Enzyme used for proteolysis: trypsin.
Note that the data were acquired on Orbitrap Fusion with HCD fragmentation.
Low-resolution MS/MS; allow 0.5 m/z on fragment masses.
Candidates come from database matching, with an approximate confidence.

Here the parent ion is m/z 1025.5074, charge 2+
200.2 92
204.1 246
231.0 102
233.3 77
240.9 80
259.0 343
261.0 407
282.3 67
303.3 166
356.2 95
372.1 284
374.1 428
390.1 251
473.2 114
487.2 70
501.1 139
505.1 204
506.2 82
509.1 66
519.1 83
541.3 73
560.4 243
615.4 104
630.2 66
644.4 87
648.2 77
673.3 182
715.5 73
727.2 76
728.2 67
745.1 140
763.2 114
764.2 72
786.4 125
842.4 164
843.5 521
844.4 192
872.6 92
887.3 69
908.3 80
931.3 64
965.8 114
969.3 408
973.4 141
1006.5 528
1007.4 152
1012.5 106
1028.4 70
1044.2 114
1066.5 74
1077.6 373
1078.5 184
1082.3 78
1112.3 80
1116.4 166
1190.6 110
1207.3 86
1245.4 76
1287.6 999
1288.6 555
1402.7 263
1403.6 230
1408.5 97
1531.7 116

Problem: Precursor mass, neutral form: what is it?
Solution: The value is 2049.000 Da, the product of (m/z − 1.00728) and 2.

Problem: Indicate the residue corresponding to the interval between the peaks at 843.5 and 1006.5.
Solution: The step is 163.0; tyrosine (Y) has residue mass 163.1 and matches it.

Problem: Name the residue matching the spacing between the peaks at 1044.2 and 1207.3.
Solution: Delta = 163.1; match: tyrosine (Y) (residue mass 163.1).

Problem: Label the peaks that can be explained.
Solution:
1287.6: y13+
1288.6: y13+ isotope
1006.5: y10+
843.5: y9+
374.1: y4+
1077.6: y11+
259.0: b2+
372.1: b3-H2O+
1402.7: y14+
390.1: b3+
204.1: y2+
560.4: y6+
1403.6: y14+ isotope
844.4: y9+ isotope
1078.5: y11+ isotope
673.3: y7+
303.3: y3+
842.4: b7-H2O+
1007.4: y10+ isotope
973.4: b8+
745.1: b6-H2O+
501.1: b4-H2O+
786.4: y8+
1531.7: y15+
473.2: y5+
763.2: b6+
1044.2: b9+
1190.6: y12+
231.0: a2+
356.2: y4-H2O+
644.4: y13++
1207.3: b10+
519.1: b4+
240.9: b2-H2O+
648.2: b5+
764.2: b6+ isotope
630.2: b5-H2O+

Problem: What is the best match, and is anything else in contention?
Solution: EEMEEDPLAYGIISVAVGK 0.99

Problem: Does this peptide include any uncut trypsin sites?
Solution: No missed cleavages.

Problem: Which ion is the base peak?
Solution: Ion: y13+. m/z: 1287.6. Corresponds to the last 13 residues (PLAYGIISVAVGK), charge 1+.

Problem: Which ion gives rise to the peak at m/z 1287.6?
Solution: The peak at m/z 1287.6 is assigned to y13+, which represents the last 13 residues (PLAYGIISVAVGK), charge 1+.

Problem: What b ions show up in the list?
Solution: b2, b3, b4, b5, b6, b8, b9 and b10.